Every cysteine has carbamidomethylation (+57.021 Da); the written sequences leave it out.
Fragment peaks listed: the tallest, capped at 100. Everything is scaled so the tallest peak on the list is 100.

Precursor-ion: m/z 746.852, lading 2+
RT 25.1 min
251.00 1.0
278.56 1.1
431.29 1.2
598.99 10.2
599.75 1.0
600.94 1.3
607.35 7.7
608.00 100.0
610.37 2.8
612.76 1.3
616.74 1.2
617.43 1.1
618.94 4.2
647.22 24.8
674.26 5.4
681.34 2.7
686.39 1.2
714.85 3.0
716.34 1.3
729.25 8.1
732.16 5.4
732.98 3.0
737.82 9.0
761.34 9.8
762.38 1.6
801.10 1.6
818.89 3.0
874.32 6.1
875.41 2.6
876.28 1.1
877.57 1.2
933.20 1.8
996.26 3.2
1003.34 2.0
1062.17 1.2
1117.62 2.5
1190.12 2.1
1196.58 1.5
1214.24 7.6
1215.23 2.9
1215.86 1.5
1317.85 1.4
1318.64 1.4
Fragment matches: [(598.99, "y5-H2O or y11-H2O^2"), (608.00, "y11^2"), (618.94, "b5"), (674.26, "y6"), (681.34, "y12^2"), (732.16, "b6"), (732.98, "b6 iso1"), (737.82, "precursor-H2O^2"), (761.34, "y7"), (762.38, "y7 iso1"), (874.32, "y8"), (875.41, "y8 iso1"), (933.20, "b9"), (1190.12, "b11"), (1214.24, "y11"), (1215.23, "y11 iso1")]
Peptide call: MFPNELSGGEQQR
Confidence: secure
Competing matches: none found
Mods: none
Molecular formula: C62H97N19O22S
Theoretical neutral mass: 1491.6776 Da
Bonds covered: 7 of 12
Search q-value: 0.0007
Source protein: Cell division ATP-binding protein FtsE (ftsE, A0A2T5IMJ0)
Residues: 133-145
Species: Trichococcus patagoniensis
Measured neutral mass: 1491.689 Da

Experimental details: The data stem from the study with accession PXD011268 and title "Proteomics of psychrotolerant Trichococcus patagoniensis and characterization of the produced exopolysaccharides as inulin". Organism of origin: Trichococcus patagoniensis. The sample: strain: DSM 18806T; material: cells; treatment: growth at 0 °C; extract: French press lysate, in-gel tryptic digest; fraction: gel slice d. Digestion enzyme: trypsin. Note that the data were acquired on LTQ Orbitrap with CID fragmentation. The fragment scans are low resolution (about ±0.5 m/z).